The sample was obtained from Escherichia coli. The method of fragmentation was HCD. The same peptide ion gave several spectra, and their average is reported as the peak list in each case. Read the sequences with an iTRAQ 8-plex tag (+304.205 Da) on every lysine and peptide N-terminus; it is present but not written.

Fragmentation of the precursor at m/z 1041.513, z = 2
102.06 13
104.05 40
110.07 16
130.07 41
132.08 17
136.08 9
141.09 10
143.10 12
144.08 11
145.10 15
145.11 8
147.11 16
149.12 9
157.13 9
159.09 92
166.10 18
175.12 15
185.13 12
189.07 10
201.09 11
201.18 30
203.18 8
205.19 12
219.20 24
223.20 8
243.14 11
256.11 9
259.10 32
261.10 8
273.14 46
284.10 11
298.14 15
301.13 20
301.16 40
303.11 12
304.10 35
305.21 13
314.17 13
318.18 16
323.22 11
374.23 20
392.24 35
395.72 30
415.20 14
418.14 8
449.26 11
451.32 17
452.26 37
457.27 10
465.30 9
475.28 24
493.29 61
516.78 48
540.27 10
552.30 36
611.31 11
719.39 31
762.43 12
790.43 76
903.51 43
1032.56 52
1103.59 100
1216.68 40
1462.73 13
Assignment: STPEAIEAIMDGMNWL [99%]
PTMs: only the fixed ones | Formula: C84[13C]7H144N21[15N]O29S2 | Calculated mass: 2081.0116 Da | Intensity explained: 60% | Bond coverage: 10 of 15 | Species: Escherichia coli
Assigned peaks:
| m/z | ion |
|---|---|
| 1103.59 | b8 |
| 159.09 | W immonium |
| 790.43 | b5 |
| 493.29 | b2 |
| 1032.56 | b7 |
| 273.14 | int NW-CO |
| 903.51 | b6 |
| 1216.68 | b9 |
| 104.05 | M immonium |
| 304.10 | int MDG |
| 392.24 | b1 |
| 719.39 | b4 |
| 475.28 | b2-H2O |
| 301.13 | int NW |
| 318.18 | y2 |
| 298.14 | int PEA |
| 415.20 | y3-NH3 |
| 305.21 | tag ion |
| 102.06 | E immonium |
| 1462.73 | b11 |
| 314.17 | int EAI |
| 762.43 | a5 |
| 185.13 | int AI |
| 303.11 | int GMN |
| 243.14 | int IE |
| 201.09 | int EA |
| 611.31 | int PEAIEA |
| 540.27 | int PEAIE |
| 189.07 | int GM |
| 465.30 | a2 |
| 157.13 | int AI-CO |
| 418.14 | int DGMN |